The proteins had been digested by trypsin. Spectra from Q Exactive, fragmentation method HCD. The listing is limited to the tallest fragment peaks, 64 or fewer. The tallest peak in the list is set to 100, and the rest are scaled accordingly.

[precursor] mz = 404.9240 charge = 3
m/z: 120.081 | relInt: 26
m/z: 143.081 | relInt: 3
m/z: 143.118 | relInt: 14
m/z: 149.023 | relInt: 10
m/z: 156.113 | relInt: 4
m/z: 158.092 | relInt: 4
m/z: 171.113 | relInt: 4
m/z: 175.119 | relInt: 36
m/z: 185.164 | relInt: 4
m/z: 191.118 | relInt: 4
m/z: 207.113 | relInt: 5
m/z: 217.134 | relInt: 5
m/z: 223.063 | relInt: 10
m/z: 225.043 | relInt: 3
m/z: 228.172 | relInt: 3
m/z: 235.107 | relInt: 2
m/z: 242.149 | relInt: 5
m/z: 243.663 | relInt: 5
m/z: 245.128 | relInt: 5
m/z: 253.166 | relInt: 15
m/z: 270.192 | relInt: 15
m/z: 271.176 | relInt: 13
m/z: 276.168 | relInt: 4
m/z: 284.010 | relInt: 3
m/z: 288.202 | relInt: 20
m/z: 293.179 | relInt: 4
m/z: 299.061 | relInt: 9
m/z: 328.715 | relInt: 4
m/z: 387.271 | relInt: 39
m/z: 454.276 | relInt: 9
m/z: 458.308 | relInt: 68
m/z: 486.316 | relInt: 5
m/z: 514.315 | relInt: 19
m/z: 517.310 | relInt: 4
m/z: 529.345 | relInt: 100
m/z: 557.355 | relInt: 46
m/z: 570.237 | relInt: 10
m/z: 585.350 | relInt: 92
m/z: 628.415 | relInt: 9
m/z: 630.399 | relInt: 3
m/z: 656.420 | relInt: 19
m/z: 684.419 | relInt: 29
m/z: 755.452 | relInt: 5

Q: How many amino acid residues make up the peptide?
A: The peptide has 11 residues.

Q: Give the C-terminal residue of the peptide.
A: R = arginine.

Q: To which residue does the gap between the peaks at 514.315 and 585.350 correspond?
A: Subtraction gives 71.035, which matches the residue mass of alanine (A) (71.037).

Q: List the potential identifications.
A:
1) IRPFAVAAVLR (prob. 99%)

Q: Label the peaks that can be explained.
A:
- 120.081: imm(F)
- 143.081: int(AA)
- 143.118: int(AV-28)
- 158.092: y1-17
- 171.113: int(AV)
- 175.119: y1
- 217.134: int(PF-28)
- 242.149: int(AVA)
- 245.128: int(PF)
- 253.166: b2-17
- 270.192: b2
- 271.176: y2-17
- 288.202: y2
- 293.179: b5^2+
- 387.271: y3
- 454.276: b9-18^2+
- 458.308: y4
- 486.316: a4
- 514.315: b4
- 529.345: y5
- 557.355: a5
- 585.350: b5
- 628.415: y6
- 656.420: a6
- 684.419: b6
- 755.452: b7

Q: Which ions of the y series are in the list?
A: y1, y2, y3, y4, y5 and y6.

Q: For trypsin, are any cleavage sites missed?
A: Zero.

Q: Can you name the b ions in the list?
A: b2, b4, b5, b6 and b7.

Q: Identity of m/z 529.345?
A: m/z 529.345: y5, the last 5 residues (AAVLR), charge 1+.